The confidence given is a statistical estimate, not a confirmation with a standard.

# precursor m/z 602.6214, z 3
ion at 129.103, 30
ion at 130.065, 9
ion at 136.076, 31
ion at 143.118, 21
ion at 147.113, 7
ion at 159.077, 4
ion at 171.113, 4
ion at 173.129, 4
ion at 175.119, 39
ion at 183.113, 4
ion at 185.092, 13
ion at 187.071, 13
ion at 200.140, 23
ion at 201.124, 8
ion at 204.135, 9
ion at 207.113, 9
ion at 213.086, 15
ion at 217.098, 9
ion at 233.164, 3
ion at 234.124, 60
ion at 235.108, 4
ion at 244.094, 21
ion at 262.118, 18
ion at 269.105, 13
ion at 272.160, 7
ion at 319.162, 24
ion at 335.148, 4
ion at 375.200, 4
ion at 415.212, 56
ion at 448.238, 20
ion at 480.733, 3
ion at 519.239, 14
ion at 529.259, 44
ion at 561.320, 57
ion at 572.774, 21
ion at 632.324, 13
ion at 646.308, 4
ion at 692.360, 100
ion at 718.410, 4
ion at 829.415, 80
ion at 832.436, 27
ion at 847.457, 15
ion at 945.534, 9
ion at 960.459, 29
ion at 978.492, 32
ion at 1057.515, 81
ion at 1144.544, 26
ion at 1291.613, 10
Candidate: GGETGIFSPMHMILC[+57.0215]R, 99%
Formula: C77H124N22O22S3 | Monoisotopic mass: 1804.8423 Da | Bond coverage: 11 of 15 | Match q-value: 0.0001 | Neutral mass: 1804.842 Da | Order not fixed by the main ion series: G1-E3, T4-I6
What each peak is: 175.119 [y1+], 335.148 [y2+], 448.238 [y3+], 561.320 [y4+], 692.360 [y5+], 829.415 [y6+], 415.212 [y6++], 960.459 [y7+], 480.733 [y7++], 1057.515 [y8+], 529.259 [y8++], 1144.544 [y9+], 572.774 [y9++], 1291.613 [y10+], 646.308 [y10++], 244.094 [b3+], 143.118 [GI-CO internal], 159.077 [TG internal], 171.113 [GI internal], 185.092 [SP internal], 187.071 [GE internal], 207.113 [FS-CO internal], 217.098 [FS-H2O internal], 235.108 [FS internal], 269.105 [MH internal], 272.160 [TGI internal]

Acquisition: Sample organism: Arabidopsis thaliana. Conditions of this sample: strain: Col-0; material: roots; treatment: naphthyl acetic acid; dose: 5 µM; time: 3 days after treatment (17 days growth); medium: 0.3x Murashige and Skoog, 1% sucrose, liquid; extract: anti-GFP co-immunoprecipitation of crosslinked microsomes. The digest was prepared with trypsin. Acquired on Q Exactive.